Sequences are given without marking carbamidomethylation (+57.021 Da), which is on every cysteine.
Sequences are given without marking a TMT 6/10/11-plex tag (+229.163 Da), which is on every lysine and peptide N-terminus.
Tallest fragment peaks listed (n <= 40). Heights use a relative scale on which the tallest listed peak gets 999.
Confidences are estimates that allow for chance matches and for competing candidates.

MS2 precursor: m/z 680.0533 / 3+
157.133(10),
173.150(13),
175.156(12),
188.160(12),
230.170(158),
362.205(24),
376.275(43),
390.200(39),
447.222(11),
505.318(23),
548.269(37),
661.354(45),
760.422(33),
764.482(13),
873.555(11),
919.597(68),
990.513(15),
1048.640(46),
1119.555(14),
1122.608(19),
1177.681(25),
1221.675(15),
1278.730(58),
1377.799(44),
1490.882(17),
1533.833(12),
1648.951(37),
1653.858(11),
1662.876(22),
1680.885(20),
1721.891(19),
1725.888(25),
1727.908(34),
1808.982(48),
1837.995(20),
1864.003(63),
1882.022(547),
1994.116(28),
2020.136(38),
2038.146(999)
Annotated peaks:
376.275: y1 +K
505.318: y2 +E
919.597: y4 +GK
1048.640: y5 +E
1177.681: y6 +E
1278.730: y7 +T
1377.799: y8 +V
1490.882: y9 +I
1648.951: y11 +GT
390.200: b1 +C
447.222: b2 +G
548.269: b3 +T
661.354: b4 +I
760.422: b5 +V
990.513: b7 +TE
1119.555: b8 +E
1533.833: b10 +GK
1662.876: b11 +E
362.205: a1
2038.146: precursor
230.170: tag ion
Best match: CGTIVTEEGKEK
Reliability: confident, 99%
Close rivals: none found
Formula: C79[13C]12H155N18[15N]3O28S | Calculated mass: 2037.1385 Da | Bonds covered: 10 of 11 | Source protein: Eukaryotic peptide chain release factor subunit 1 (ETF1, P62495) | Position in protein: 97-108 | Organism: Homo sapiens | Precursor neutral mass: 2037.138 Da | Order taken from the database: G9-K10

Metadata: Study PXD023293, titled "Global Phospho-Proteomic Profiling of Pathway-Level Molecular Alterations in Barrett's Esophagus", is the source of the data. Sample from Homo sapiens. Sample details: material: esophageal biopsy; multiplexed: Barrett's esophagus, paired adjacent normal and non-Barrett's control biopsies. Proteins were subjected to digestion with trypsin. Acquisition instrument: Q Exactive HF-X. Note that fragments of known charge are reported as if singly charged.